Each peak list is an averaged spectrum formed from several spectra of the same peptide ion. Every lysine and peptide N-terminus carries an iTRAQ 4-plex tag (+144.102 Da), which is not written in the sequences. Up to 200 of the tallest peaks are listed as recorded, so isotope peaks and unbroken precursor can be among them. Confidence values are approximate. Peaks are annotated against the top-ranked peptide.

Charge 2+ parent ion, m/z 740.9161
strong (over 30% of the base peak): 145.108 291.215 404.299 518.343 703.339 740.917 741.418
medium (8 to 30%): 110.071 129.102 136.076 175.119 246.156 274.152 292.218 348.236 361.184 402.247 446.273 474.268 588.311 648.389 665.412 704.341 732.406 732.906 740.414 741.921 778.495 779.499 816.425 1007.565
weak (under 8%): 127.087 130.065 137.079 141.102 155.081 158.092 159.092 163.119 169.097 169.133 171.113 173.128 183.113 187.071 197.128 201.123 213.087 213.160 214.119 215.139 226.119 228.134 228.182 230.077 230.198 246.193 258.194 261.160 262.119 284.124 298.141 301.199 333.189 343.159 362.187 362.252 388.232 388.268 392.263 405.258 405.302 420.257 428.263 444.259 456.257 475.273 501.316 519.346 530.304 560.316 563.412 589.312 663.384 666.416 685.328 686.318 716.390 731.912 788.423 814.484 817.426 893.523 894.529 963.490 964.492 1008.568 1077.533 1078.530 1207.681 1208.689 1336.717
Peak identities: y1 291.215, y2 404.299, y3 518.343, y4 665.412, y5 778.495, y6 893.523, y7 1007.565, y9 1207.681, b1 274.152, b2 361.184, b3 474.268, b4 588.311, b5 703.339, b6 816.425, b7 963.490, b8 1077.533, y3-NH3 501.316, y4-NH3 648.389, b3-H2O 456.257, b5-H2O 685.328, b5-NH3 686.318, a1 246.156, a2 333.189, a3 446.273, a4 560.316, a6 788.423, prec-H2O 2+ 731.912, prec-NH3 2+ 732.406, prec 2+ 740.917, SL-CO internal 173.128, SL-H2O internal 183.113, SL internal 201.123, LN internal 228.134, ND internal 230.077, LF internal 261.160, FN internal 262.119, LND internal 343.159, intact tag 145.108, y1 13C 292.218, b2 13C 362.187, y2 13C 405.302, b3 13C 475.273, y3 13C 519.346, b4 13C 589.312, y4 13C 666.416, b5 13C 704.341, prec-NH3 2+ 13C 732.906, prec 2+ 13C 741.418, prec 2+ 13C2 741.921, y5 13C 779.499, b6 13C 817.426, y6 13C 894.529, b7 13C 964.492, y7 13C 1008.568, b8 13C 1078.530, y9 13C 1208.689
First choice: ESLNDLFNIK
Conf.: 0.99
Calculated mass: 1479.8177 Da; Stretches of unproven order: none

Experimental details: Sample organism: Plasmodium falciparum. Fragmentation type: HCD.